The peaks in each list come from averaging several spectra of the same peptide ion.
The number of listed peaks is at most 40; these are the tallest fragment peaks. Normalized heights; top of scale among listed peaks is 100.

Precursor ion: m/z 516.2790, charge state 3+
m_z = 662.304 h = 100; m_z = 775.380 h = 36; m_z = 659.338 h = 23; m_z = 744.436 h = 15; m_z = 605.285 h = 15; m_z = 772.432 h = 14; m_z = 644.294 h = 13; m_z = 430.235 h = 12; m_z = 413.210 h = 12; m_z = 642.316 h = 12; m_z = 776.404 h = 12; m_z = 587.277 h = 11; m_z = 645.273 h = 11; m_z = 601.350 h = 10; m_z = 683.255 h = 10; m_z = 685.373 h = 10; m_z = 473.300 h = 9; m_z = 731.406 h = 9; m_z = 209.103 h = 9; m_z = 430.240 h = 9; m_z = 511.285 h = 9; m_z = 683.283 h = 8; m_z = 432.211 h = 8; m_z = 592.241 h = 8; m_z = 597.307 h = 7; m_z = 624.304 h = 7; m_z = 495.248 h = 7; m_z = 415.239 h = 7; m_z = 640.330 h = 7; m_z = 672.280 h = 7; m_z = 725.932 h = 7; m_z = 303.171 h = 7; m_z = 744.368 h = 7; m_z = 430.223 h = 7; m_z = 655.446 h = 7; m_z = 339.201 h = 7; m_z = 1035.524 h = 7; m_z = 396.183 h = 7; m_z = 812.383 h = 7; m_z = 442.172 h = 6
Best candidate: GINQVFIIGGDGTQK, fairly high
PTMs: none
Elemental formula: C68H111N19O22
Monoisotopic mass: 1545.8151 Da
Bonds covered: 6 of 14
Order not shown by the fragments: G1-Q4, G10-K15
Fragment assignments: 605.285 (y6) | 662.304 (y7) | 775.380 (y8) | 1035.524 (y10) | 413.210 (b4) | 659.338 (b6) | 772.432 (b7) | 415.239 (y4-18) | 587.277 (y6-18) | 644.294 (y7-18) | 645.273 (y7-17) | 396.183 (b4-17) | 495.248 (b5-17) | 642.316 (b6-17) | 744.436 (a7) | 473.300 (internal-VFII)

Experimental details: Sample: Zea mays. The method of fragmentation was CID.